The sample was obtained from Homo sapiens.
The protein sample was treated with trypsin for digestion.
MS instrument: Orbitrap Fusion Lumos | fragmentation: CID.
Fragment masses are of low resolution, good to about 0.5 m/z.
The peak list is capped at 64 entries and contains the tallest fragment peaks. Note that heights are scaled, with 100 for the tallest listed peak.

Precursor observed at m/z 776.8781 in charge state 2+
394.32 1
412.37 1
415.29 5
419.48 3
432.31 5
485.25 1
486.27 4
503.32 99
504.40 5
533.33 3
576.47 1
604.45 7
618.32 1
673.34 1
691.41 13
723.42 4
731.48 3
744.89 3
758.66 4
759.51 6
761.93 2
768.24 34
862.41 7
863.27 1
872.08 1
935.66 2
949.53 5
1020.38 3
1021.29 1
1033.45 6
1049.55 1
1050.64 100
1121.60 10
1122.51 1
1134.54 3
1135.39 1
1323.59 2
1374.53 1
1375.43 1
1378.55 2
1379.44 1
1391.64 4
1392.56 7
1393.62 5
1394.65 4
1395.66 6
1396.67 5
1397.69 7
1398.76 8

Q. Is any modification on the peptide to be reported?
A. Yes. Mods: a TMTpro tag on the N-terminus and carbamidomethylation on C10.

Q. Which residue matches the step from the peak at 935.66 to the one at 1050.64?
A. Gap 114.98: aspartate (D), residue mass 115.03.

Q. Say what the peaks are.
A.
432.31	y3
503.32	y4
862.41	y7
949.53	y8
1020.38	y9
1134.54	y10
419.48	b1
533.33	b2
604.45	b3
691.41	b4
935.66	b6
1050.64	b7
1121.60	b8
415.29	y3-17
486.27	y4-17
768.24	prec-18^2+
504.40	y4 iso1
863.27	y7 iso1
1021.29	y9 iso1
1122.51	b8 iso1
1135.39	y10 iso1

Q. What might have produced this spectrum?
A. [+304.2071]-NNASPFDAPC[+57.0215]R (confidence 99%)

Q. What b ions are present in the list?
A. b1, b2, b3, b4, b6, b7 and b8.

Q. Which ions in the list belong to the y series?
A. y3, y4, y7, y8, y9 and y10.

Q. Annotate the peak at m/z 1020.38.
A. That's y9 at m/z 1020.38, in other words the last 9 residues (ASPFDAPCR), charge 1+.

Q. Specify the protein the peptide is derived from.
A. Transmembrane 9 superfamily member 1 (TM9SF1, O15321), residues 436 to 446.